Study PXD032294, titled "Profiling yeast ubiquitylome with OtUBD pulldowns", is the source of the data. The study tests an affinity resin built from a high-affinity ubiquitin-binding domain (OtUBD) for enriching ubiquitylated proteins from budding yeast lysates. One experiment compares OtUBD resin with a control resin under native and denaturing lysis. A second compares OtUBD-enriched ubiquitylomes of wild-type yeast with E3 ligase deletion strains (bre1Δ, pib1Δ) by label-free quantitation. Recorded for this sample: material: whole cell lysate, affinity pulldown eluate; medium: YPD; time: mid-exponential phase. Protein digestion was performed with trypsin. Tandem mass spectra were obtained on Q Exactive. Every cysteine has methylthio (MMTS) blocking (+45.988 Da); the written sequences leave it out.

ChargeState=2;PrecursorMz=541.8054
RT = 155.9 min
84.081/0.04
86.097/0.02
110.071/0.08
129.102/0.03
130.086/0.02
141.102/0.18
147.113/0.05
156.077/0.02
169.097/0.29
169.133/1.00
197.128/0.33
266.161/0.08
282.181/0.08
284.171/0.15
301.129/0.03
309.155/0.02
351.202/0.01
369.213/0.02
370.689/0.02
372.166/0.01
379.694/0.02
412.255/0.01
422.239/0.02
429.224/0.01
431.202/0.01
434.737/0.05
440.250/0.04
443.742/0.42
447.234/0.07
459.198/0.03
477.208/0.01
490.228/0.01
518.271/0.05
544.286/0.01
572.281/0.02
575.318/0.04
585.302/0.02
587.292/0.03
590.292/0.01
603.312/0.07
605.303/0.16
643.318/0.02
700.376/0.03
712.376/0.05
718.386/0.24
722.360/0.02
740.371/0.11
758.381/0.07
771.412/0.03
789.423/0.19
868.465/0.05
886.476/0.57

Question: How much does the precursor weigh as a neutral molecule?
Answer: First m/z − 1.00728, then × 2: 1081.596 Da.

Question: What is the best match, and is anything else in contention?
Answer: PVPALSAYHK
Estimated probability: 0.99
Other contenders: none close

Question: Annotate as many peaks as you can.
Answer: 84.081 is imm. K-NH3, 86.097 is imm. L/I, 110.071 is imm. H, 129.102 is y(1)-H2O, 130.086 is y(1)-NH3, 141.102 is int(PA-CO), 147.113 is y(1), 169.097 is int(PA), 169.133 is a(2), 197.128 is b(2), 266.161 is y(2)-H2O, 282.181 is int(PAL), 284.171 is y(2), 301.129 is int(YH), 369.213 is int(PALS), 372.166 is int(AYH), 429.224 is y(3)-H2O, 434.737 is y(8)-H2O^2, 440.250 is int(PALSA), 443.742 is y(8)^2, 447.234 is y(3), 459.198 is int(SAYH), 518.271 is y(4), 587.292 is y(5)-H2O, 603.312 is int(PALSAY), 605.303 is y(5), 700.376 is y(6)-H2O, 718.386 is y(6), 771.412 is y(7)-H2O, 789.423 is y(7), 868.465 is y(8)-H2O, 886.476 is y(8)

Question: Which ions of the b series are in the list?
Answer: b2.